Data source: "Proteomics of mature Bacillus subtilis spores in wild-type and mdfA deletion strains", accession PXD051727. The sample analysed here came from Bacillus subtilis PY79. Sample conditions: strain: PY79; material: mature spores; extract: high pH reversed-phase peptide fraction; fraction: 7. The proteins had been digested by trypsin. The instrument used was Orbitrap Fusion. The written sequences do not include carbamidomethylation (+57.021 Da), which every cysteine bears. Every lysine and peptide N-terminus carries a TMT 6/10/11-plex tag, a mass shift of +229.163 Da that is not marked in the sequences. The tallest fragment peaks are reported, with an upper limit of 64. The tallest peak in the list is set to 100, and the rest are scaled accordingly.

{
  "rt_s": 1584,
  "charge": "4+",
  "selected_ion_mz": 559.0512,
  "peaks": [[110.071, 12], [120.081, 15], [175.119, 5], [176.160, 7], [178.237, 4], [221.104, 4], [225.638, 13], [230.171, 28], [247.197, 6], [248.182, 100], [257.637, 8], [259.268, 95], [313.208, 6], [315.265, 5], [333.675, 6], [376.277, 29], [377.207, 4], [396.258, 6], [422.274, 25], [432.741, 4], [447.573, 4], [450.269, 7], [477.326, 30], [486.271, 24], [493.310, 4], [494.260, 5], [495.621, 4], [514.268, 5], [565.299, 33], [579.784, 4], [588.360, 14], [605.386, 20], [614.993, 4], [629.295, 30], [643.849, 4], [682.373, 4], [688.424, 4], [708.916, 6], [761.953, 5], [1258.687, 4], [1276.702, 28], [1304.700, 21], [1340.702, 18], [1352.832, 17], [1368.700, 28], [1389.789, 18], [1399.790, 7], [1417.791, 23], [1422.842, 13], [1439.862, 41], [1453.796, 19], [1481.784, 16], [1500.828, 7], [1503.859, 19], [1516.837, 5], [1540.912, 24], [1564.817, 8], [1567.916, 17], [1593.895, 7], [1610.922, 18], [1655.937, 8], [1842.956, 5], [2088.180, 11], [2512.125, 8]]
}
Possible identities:
#1 M[Oxidation]HDTSGQRPIIM[Oxidation]QTK: 99%
Elemental formula: C88[13C]8H163N25[15N]2O29S2; Calculated mass: 2232.1761 Da; Precursor mass error: -0.2 ppm; Intensity explained: 52%; Bond coverage: 11 of 14; Species: Bacillus subtilis; Neutral mass: 2232.176 Da
Ions assigned: 376.277 = y1 | 477.326 = y2 | 605.386 = y3 | 708.916 = y10++ | 1503.859 = y11 | 377.207 = b1 | 514.268 = b2 | 257.637 = b2++ | 629.295 = b3 | 579.784 = b8++ | 1368.700 = b10 | 1481.784 = b11 | 588.360 = y3-NH3 | 688.424 = y4-CH4SO | 1352.832 = y10-CH4SO | 1399.790 = y10-NH3 | 1439.862 = y11-CH4SO | 1540.912 = y12-CH4SO | 1655.937 = y13-CH4SO | 450.269 = b2-CH4SO | 565.299 = b3-CH4SO | 1304.700 = b10-CH4SO | 1417.791 = b11-CH4SO | 1564.817 = b12-CH4SO | 486.271 = a2 | 1340.702 = a10 | 1453.796 = a11 | 110.071 = immonium H | 230.171 = whole tag